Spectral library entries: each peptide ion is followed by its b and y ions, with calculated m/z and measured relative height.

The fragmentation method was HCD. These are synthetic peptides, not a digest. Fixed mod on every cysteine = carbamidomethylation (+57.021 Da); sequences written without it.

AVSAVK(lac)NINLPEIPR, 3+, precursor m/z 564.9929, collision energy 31
171.113 18 "b2"
175.119 31 "y1"
258.145 11 "b3"
272.172 16 "y2"
306.179 42 "y5^2"
314.687 2 "b6^2"
329.182 15 "b4"
385.256 52 "y3"
419.743 1 "y7^2"
428.250 10 "b5"
514.298 16 "y4"
590.340 1 "b11^2"
611.351 100 "y5"
628.366 8 "b6"
724.435 9 "y6"
742.409 9 "b7"
838.478 18 "y7"
855.493 8 "b8"
951.562 1 "y8"
1065.605 6 "y9"
1082.620 1 "b10"
1265.721 1 "y10"

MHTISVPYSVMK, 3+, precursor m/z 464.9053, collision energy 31
147.113 38 "y1"
269.107 35 "b2"
278.153 18 "y2"
362.689 57 "y6^2"
370.154 9 "b3"
377.222 7 "y3"
455.739 17 "y8^2"
464.254 100 "y4"
483.238 8 "b4"
558.281 1 "b10^2"
562.805 2 "y10^2"
570.270 23 "b5"
627.317 48 "y5"
669.339 17 "b6"
724.370 45 "y6"
910.470 1 "y8"

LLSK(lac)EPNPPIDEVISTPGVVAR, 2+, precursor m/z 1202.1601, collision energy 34
175.119 21 "y1"
227.175 11 "b2"
246.156 7 "y2"
314.207 4 "b3"
345.224 5 "y3"
514.324 3 "b4"
598.367 53 "y6"
643.366 12 "b5"
699.415 10 "y7"
775.433 100 "y15^2"
786.447 29 "y8"
880.981 8 "y17^2"
899.531 28 "y9"
998.599 17 "y10"
1127.642 24 "y11"
1242.669 19 "y12"
1452.806 27 "y14"
1549.858 74 "y15"
1663.901 4 "y16"
1760.954 57 "y17"
1889.997 4 "y18"

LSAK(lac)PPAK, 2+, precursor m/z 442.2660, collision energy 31
147.113 8 "y1"
201.123 23 "b2"
206.631 1 "y4^2"
218.150 3 "y2"
272.160 9 "b3"
285.168 3 "b5^2"
306.689 4 "y5^2"
315.203 10 "y3"
333.695 1 "b6^2"
342.208 6 "y6^2"
412.255 100 "y4"
472.277 2 "b4"
569.329 1 "b5"
612.372 18 "y5"
683.409 37 "y6"
770.441 66 "y7"

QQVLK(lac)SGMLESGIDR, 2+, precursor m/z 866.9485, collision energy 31
175.119 38 "y1"
257.124 42 "b2"
290.146 10 "y2"
356.193 29 "b3"
403.230 2 "y3"
407.227 2 "b7^2"
460.251 7 "y4"
460.729 1 "y8^2"
469.277 11 "b4"
489.240 1 "y9^2"
547.283 19 "y5"
632.814 1 "y11^2"
665.837 1 "b12^2"
669.393 8 "b5"
676.326 12 "y6"
689.356 3 "y12^2"
722.379 1 "b13^2"
738.890 1 "y13^2"
756.425 2 "b6"
789.410 16 "y7"
813.446 2 "b7"
920.451 9 "y8"
944.487 1 "b8"
977.472 39 "y9"
1064.504 100 "y10"
1186.614 3 "b10"
1264.620 43 "y11"
1330.667 1 "b12"
1377.704 33 "y12"
1443.751 1 "b13"
1476.773 18 "y13"
1604.831 1 "y14"

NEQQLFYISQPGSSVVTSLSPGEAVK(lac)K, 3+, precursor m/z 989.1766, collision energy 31
147.113 41 "y1"
244.093 4 "b2"
347.229 63 "y2"
352.203 17 "y6^2"
372.151 4 "b3"
444.245 9 "y8^2"
446.297 10 "y3"
500.210 18 "b4"
517.334 18 "y4"
613.294 18 "b5"
646.377 5 "y5"
760.362 30 "b6"
800.451 80 "y7"
857.965 43 "y17^2"
887.483 100 "y8"
1000.567 12 "y9"
1036.510 28 "b8"
1188.647 31 "y11"
1251.600 10 "b10"
1287.715 21 "y12"
1405.675 3 "b12"
1492.707 12 "b13"
1714.922 5 "y17"

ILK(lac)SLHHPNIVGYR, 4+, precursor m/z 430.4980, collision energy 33
175.119 29 "y1"
227.175 7 "b2"
247.640 1 "y4^2"
314.207 7 "b5^2"
338.182 17 "y2"
371.545 2 "b9^3"
395.204 100 "y3"
409.730 4 "y7^2"
427.292 7 "b3"
451.266 4 "b7^2"
478.259 8 "y8^2"
494.272 39 "y4"
498.272 3 "y12^3"
514.324 2 "b4"
546.789 3 "y9^2"
556.814 23 "b9^2"
603.331 1 "y10^2"
607.356 10 "y5"
613.356 1 "b10^2"
646.847 5 "y11^2"
721.399 12 "y6"
746.905 6 "y12^2"
764.466 5 "b6"
818.452 36 "y7"
901.525 7 "b7"
955.511 10 "y8"
1112.621 1 "b9"

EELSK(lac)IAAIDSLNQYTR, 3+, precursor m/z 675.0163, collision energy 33
175.119 100 "y1"
259.092 2 "b2"
276.167 3 "y2"
439.230 2 "y3"
567.289 2 "y4"
659.325 2 "b5"
681.331 12 "y5"
772.409 1 "b6"
794.416 3 "y6"
843.446 2 "b7"
881.448 8 "y7"
914.483 2 "b8"
996.474 14 "y8"
1109.559 4 "y9"
1180.596 3 "y10"
1251.633 1 "y11"

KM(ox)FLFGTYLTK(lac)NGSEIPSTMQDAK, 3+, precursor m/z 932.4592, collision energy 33
147.113 69 "y1"
212.107 16 "b3^2"
218.150 17 "y2"
276.138 19 "b2"
333.177 12 "y3"
342.183 18 "b5^2"
841.428 15 "b7"
990.492 15 "y9"
1004.491 15 "b8"
1187.086 100 "y21^2"
1263.589 43 "y12"
1418.739 32 "b11"

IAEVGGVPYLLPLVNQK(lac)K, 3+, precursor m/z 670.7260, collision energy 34
147.113 16 "y1"
185.128 18 "b2"
314.171 9 "b3"
347.229 9 "y2"
413.239 4 "b4"
449.771 43 "y7^2"
475.287 9 "y3"
527.282 13 "b6"
589.330 21 "y4"
626.351 23 "b7"
688.399 25 "y5"
723.404 6 "b8"
801.483 13 "y6"
886.467 8 "b9"
898.536 100 "y7"
913.525 10 "y16^2"
932.533 7 "b17^2"
999.551 7 "b10"
1011.620 8 "y8"
1124.704 4 "y9"
1384.820 4 "y11"

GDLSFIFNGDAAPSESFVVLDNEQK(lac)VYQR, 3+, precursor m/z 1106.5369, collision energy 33
173.056 36 "b2"
175.119 52 "y1"
286.140 100 "b3"
780.393 30 "b7"

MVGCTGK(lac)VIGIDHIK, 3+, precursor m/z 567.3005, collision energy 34
147.113 23 "y1"
231.116 25 "b2"
260.197 11 "y2"
288.138 4 "b3"
313.187 2 "y5^2"
341.698 4 "y6^2"
397.256 23 "y3"
398.240 2 "y7^2"
512.283 19 "y4"
594.809 3 "b11^2"
606.237 3 "b6"
625.367 9 "y5"
626.867 3 "y11^2"
682.388 100 "y6"
795.472 71 "y7"
894.541 33 "y8"
1094.657 5 "y9"
1151.678 16 "y10"
1252.726 10 "y11"